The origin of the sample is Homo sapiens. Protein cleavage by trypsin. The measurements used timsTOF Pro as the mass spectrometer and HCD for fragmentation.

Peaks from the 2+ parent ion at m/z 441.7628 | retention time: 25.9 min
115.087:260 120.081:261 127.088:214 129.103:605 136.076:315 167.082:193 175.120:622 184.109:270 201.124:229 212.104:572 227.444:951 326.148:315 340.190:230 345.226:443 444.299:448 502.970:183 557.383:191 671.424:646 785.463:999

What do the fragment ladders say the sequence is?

Precursor record: m/z 441.7628 | charge 2+ | neutral mass 881.511 Da.

Stepping through the y ions from the C-terminus, beginning from water plus a proton (19.018):
y1 175.120: +156.102 = R
y3 345.226: +170.106 = a gap that may be A + V, or G + L/I (this step gives no order)
y4 444.299: +99.073 = V
y5 557.383: +113.084 = L/I
y6 671.424: +114.041 = N
y7 785.463: +114.039 = N
MH+ minus the last y ion: 97.06 = P

From the N-terminus, the b series, with one proton (1.007) as its origin:
b2 212.104: +211.097 = a gap that may be N + P (this step gives no order)
b3 326.148: +114.044 = N

These singly charged ions give only part of the sequence: PNNLV{170.106}R. L is written for L/I.

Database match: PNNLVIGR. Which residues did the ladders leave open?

The gap of 170.106 is IG, calculated 170.106.
The whole peptide comes to 881.508 Da, against 881.511 measured.

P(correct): 99%
Peak assignments: 175.120 y1, 184.109 a2, 212.104 b2, 326.148 b3, 345.226 y3, 444.299 y4, 557.383 y5, 671.424 y6, 785.463 y7